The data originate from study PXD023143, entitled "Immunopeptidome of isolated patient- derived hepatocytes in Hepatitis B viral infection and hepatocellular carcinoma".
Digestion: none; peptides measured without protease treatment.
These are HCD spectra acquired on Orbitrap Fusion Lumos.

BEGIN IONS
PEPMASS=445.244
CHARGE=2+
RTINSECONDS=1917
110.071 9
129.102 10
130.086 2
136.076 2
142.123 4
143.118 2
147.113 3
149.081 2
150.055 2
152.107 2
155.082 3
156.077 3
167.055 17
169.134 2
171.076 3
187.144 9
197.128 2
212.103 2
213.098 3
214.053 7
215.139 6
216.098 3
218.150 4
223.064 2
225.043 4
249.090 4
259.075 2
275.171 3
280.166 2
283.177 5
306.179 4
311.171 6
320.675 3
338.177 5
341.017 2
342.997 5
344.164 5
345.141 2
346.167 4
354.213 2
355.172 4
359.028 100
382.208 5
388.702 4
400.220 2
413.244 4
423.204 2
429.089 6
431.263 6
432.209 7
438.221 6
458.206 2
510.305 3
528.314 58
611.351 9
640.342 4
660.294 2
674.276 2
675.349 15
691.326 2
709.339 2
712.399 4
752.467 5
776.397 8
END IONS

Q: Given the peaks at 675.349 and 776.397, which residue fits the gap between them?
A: The gap is 101.048, which matches threonine (T), residue mass 101.048.

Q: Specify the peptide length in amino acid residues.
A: 9 residues.

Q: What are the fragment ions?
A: 129.102 y1-H2O, 130.086 y1-NH3, 147.113 y1, 187.144 a2, 197.128 b2-H2O, 212.103 internal PGG, 215.139 b2, 218.150 y2, 306.179 y7-CH4SO 2+, 311.171 internal PGGV, 338.177 y7 2+, 344.164 b3-H2O, 382.208 internal PGGVA, 388.702 y8 2+, 413.244 precursor-CH4SO 2+, 431.263 y5, 528.314 y6, 611.351 y7-CH4SO, 675.349 y7, 712.399 y8-CH4SO, 776.397 y8

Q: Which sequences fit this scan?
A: {"LTM[Oxidation]PGGVAK": 0.99}

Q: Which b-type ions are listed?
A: b2.

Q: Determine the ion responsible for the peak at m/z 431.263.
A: Ion y5 is the peak at m/z 431.263: the last 5 residues (GGVAK), charge 1+.

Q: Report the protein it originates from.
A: SH3 domain-binding protein 2 (SH3BP2, P78314), residues 21 to 29.